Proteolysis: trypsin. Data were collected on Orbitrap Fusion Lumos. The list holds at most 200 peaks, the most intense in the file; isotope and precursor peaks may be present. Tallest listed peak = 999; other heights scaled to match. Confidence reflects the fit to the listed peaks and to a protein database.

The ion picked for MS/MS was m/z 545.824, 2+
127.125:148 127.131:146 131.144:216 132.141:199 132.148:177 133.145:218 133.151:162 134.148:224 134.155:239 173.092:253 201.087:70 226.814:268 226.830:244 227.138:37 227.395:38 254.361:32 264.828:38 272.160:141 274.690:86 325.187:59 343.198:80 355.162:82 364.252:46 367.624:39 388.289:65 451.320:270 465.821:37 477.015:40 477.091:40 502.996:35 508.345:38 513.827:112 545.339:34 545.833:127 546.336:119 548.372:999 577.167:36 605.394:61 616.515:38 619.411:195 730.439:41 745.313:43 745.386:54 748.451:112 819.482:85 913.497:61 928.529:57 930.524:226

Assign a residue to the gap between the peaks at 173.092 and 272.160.
Subtraction gives 99.068, which matches the residue mass of valine (V) (99.068).

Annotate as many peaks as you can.
451.320 y1, 548.372 y2, 619.411 y3, 748.451 y4, 819.482 y5, 173.092 b2, 272.160 b3, 343.198 b4, 730.439 y4-H2O, 325.187 b4-H2O, 201.087 int(AE), 127.125 reporter ion, 127.131 reporter ion, 131.144 reporter ion, 132.141 reporter ion, 132.148 reporter ion, 133.145 reporter ion, 133.151 reporter ion, 134.148 reporter ion, 134.155 reporter ion

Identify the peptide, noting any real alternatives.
{"TAVAEAPK(tmtpro)": "99%"}